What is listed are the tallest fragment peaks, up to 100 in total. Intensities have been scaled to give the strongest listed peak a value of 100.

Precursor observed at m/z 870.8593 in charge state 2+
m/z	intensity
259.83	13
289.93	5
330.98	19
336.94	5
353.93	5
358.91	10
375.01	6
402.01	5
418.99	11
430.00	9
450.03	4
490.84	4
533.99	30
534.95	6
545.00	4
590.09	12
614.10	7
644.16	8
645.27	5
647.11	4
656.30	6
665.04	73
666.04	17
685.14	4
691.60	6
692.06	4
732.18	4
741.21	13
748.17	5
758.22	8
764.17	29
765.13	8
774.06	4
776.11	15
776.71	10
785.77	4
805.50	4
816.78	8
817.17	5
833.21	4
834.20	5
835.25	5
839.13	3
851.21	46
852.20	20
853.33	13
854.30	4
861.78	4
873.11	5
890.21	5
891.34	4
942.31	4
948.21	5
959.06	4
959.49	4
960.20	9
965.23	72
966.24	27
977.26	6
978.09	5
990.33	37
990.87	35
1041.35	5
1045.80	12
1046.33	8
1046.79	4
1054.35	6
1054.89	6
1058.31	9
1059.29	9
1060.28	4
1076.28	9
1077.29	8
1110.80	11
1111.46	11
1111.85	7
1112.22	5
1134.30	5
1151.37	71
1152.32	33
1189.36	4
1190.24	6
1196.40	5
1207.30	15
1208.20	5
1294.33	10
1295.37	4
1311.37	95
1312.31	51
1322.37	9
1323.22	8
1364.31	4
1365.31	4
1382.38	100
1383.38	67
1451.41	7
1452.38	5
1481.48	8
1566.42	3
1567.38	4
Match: MGAVAC[+57.0215]WNSVMDEDR [0.99]
Theoretical neutral mass: 1739.7066 Da
Bonds covered: 13 of 14
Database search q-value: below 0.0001
What each peak is: b(3) 259.83, y(2) 289.93, a(4) 330.98, b(4) 358.91, y(3) 418.99, b(5) 430.00, y(4) 533.99, y(4) 13C 534.95, b(6) 590.09, y(5) 665.04, y(5) 13C 666.04, y(11) 2+ 691.60, y(12) 2+ 741.21, a(7) 748.17, b(7)-H2O 758.22, y(6) 764.17, y(6) 13C 765.13, b(7) 776.11, y(13) 2+ 776.71, y(7)-H2O 833.21, y(7)-NH3 834.20, y(7) 851.21, y(7) 13C 852.20, p-H2O 2+ 861.78, b(8)-NH3 873.11, b(8) 890.21, y(8)-NH3 948.21, b(9)-NH3 960.20, y(8) 965.23, y(8) 13C 966.24, b(9) 977.26, b(9) 13C 978.09, b(10)-H2O 1058.31, b(10) 1076.28, y(9)-NH3 1134.30, y(9) 1151.37, y(9) 13C 1152.32, b(11)-H2O 1189.36, b(11)-NH3 1190.24, b(11) 1207.30, b(11) 13C 1208.20, y(10)-NH3 1294.33, y(10)-NH3 13C 1295.37, y(10) 1311.37, y(10) 13C 1312.31, b(12) 1322.37, b(12) 13C 1323.22, y(11)-H2O 1364.31, y(11) 1382.38, y(11) 13C 1383.38, b(13) 1451.41, b(13) 13C 1452.38, y(12) 1481.48, b(14) 1566.42

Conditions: This sample is of Rhizobium cf. leguminosarum origin. Sample details: material: whole cell lysate; treatment: sulfoquinovose. Digestion was done with trypsin. Instrument and fragmentation method: LTQ Orbitrap Elite, CID. Fragment masses are of low resolution, good to about 0.5 m/z.